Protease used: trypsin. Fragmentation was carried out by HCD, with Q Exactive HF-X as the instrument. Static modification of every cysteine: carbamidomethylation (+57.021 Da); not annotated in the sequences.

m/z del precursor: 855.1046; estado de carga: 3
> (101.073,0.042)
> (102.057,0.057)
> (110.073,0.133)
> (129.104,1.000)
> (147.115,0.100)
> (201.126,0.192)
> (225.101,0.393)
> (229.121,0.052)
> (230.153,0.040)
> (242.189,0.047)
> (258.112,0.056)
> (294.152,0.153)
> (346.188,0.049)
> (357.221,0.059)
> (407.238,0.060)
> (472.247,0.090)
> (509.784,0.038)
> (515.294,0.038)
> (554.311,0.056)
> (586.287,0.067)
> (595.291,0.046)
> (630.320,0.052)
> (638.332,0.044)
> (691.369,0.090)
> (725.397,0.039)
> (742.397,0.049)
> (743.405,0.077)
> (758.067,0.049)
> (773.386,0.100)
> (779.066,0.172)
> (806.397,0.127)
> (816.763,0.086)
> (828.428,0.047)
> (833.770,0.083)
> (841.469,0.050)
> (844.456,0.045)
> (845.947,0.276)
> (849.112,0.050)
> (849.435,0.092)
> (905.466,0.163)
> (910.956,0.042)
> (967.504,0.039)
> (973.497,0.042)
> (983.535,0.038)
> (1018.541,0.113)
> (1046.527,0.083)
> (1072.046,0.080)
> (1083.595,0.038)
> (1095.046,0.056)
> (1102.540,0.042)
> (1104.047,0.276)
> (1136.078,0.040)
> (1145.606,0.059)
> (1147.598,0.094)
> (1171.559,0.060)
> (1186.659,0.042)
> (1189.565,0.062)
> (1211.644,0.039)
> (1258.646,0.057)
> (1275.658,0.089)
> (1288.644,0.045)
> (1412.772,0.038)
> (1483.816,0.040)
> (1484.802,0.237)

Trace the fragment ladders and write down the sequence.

The precursor m/z of 855.1046 at charge 3+ translates to a neutral mass of 2562.292 Da.

y-ion ladder, read starting at the C-terminus, from H2O plus a proton (19.018):
y1 147.115: +128.097 = K
y2 294.152: +147.037 = M(+15.99)
y3 407.238: +113.086 = L/I
y4 554.311: +147.073 = F
y5 691.369: +137.058 = H
y6 806.397: +115.028 = D
y7 905.466: +99.069 = V
y9 1147.598: +242.132 = a gap, perhaps E + L/I, or K + N
y10 1275.658: +128.060 = Q
Difference between MH+ and the last y ion: 1287.64 = a gap (residues unknown)

b series from the N-terminal end, starting value H+ (1.007):
b2 229.121: +228.114 = a gap, perhaps D + L/I, or E + V
b3 357.221: +128.100 = K
b4 472.247: +115.026 = a gap consistent with D
b6 630.320: +158.073 = a gap, perhaps A + S, or G + T
b7 743.405: +113.085 = L/I
b8 844.456: +101.051 = T
b9 973.497: +129.041 = E
b10 1102.540: +129.043 = E
b11 1189.565: +87.025 = S
b12 1288.644: +99.079 = V

These steps get as far as [228.114 Da]K[115.026 Da][158.073 Da]LTEESVQ[242.132 Da]VDHFLM[Oxidation]K, leaving the gaps open. Any L could be I.

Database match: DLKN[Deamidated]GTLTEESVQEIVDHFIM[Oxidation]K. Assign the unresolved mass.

228.114 Da is DL, whose residues add up to 228.111.
115.026 Da is N[Deamidated], whose residues add up to 115.027.
158.073 Da is GT, whose residues add up to 158.069.
242.132 Da is EI, whose residues add up to 242.127.
Total: 2562.252 Da calculated, 2562.292 Da from the precursor.

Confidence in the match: 0.99
Fragment annotation: 147.115 is y1 +K | 294.152 is y2 +M[Oxidation] | 407.238 is y3 +I | 554.311 is y4 +F | 691.369 is y5 +H | 346.188 is y5++ | 806.397 is y6 +D | 905.466 is y7 +V | 509.784 is y8++ +I | 1147.598 is y9 +E | 1275.658 is y10 +Q | 638.332 is y10++ | 910.956 is y15++ | 967.504 is y16++ +L | 1046.527 is y18++ +GT | 1104.047 is y19++ +N[Deamidated] | 779.066 is y20+++ +K | 816.763 is y21+++ +L | 229.121 is b2 +DL | 357.221 is b3 +K | 472.247 is b4 +N[Deamidated] | 630.320 is b6 +GT | 743.405 is b7 +L | 844.456 is b8 +T | 973.497 is b9 +E | 1102.540 is b10 +E | 1189.565 is b11 +S | 595.291 is b11++ | 1288.644 is b12 +V | 773.386 is b14++ +QE | 129.104 is y1-H2O | 230.153 is y2-CH4SO | 742.397 is y6-CH4SO | 841.469 is y7-CH4SO | 1083.595 is y9-CH4SO | 1072.046 is y19-CH4SO++ | 1095.046 is y19-H2O++ | 725.397 is b7-H2O | 1171.559 is b11-H2O | 586.287 is b11-H2O++ | 201.126 is a2 | 833.770 is prec-CH4SO+++ | 849.435 is prec-NH3+++ | 242.189 is int LK | 258.112 is int QE | 101.073 is imm. Q | 102.057 is imm. E | 110.073 is imm. H